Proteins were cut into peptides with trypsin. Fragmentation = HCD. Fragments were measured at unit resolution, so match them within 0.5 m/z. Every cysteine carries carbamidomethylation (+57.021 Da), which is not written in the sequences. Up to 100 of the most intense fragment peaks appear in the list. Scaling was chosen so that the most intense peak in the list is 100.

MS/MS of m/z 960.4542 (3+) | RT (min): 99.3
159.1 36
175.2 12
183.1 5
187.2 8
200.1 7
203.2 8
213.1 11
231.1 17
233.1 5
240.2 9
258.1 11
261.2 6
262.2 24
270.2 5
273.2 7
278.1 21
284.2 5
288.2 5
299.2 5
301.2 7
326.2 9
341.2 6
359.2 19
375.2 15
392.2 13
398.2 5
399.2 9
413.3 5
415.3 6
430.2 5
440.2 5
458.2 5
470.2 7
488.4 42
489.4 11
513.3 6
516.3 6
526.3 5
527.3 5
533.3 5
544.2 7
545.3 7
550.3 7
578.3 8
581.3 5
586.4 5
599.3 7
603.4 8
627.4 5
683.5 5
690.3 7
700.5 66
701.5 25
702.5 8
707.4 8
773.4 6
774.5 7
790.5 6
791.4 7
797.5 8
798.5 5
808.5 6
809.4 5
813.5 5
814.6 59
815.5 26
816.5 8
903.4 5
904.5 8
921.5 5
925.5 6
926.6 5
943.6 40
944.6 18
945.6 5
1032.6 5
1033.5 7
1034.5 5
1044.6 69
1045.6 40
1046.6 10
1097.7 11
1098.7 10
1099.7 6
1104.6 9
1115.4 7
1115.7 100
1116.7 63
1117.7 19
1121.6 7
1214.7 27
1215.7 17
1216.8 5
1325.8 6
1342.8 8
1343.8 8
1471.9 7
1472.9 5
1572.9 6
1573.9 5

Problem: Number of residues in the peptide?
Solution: A total of 24 residues.

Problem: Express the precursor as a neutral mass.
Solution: Subtract 1.00728 from the m/z and multiply the result by 3: 2878.341 Da.

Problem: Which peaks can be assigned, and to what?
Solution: 159.1 (immonium W); 175.2 (y1); 261.2 (b2-NH3); 262.2 (y2); 278.1 (b2); 375.2 (y3 or b3-NH3); 392.2 (b3); 488.4 (y4); 489.4 (y4 M+1); 550.3 (a4); 578.3 (b4); 586.4 (y5-NH3); 603.4 (y5); 683.5 (y6-NH3); 690.3 (b5-NH3); 700.5 (y6); 701.5 (y6 M+1); 707.4 (b5); 790.5 (b6-H2O); 791.4 (b6-NH3); 797.5 (y7-NH3); 798.5 (y7-NH3 M+1); 808.5 (b6); 814.6 (y7); 815.5 (y7 M+1); 903.4 (b7-H2O); 904.5 (b7-NH3); 921.5 (b7); 925.5 (y8-H2O); 943.6 (y8); 944.6 (y8 M+1); 1032.6 (b8-H2O); 1044.6 (y9); 1045.6 (y9 M+1); 1097.7 (y10-H2O); 1104.6 (b9-NH3); 1115.7 (y10); 1116.7 (y10 M+1); 1121.6 (b9); 1214.7 (y11); 1215.7 (y11 M+1); 1325.8 (y12-NH3); 1342.8 (y12); 1343.8 (y12 M+1); 1471.9 (y13); 1472.9 (y13 M+1); 1572.9 (y14); 1573.9 (y14 M+1)

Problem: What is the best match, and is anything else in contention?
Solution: YNNWETIEAWTEQVATENPDLISR
Confidence: near certain

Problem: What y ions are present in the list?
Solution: y1, y2, y4, y5, y6, y7, y8, y9, y10, y11, y12, y13 and y14.

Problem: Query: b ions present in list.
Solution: b2, b3, b4, b5, b6, b7 and b9.

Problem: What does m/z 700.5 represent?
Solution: That's y6 at m/z 700.5, in other words the last 6 residues (PDLISR), charge 1+.

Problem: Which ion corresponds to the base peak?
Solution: Peak m/z 1115.7 -> y10: the last 10 residues (ATENPDLISR), charge 1+.